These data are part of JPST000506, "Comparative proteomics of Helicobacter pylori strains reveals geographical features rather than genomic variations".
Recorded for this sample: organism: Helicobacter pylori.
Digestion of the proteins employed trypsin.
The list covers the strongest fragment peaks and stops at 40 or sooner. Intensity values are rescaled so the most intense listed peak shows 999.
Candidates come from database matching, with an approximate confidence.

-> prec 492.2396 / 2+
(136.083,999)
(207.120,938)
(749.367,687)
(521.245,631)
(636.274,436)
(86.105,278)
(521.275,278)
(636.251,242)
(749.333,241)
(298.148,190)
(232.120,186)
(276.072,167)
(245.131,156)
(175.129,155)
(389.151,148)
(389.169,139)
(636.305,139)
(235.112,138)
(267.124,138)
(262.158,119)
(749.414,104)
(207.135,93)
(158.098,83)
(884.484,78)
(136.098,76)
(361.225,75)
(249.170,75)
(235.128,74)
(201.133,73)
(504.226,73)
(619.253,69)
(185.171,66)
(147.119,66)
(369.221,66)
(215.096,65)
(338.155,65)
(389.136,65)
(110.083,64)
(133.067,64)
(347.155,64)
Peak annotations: y2 +SR at 262.158 | y3 +V at 361.225 | y4 +C(cam) at 521.245 | y5 +D at 636.274 | y6 +L at 749.367 | b2 +AY at 235.112 | y2-NH3 at 245.131 | y4-NH3 at 504.226 | y5-NH3 at 619.253 | int LDC(cam) at 389.151
Matches:
1. AYLDC(cam)VSR (99%)
Modifications: carbamidomethylation on C5; Formula: C41H66N12O14S; Monoisotopic mass: 982.4542 Da; Error: +10.6 ppm; Matched intensity: 32%; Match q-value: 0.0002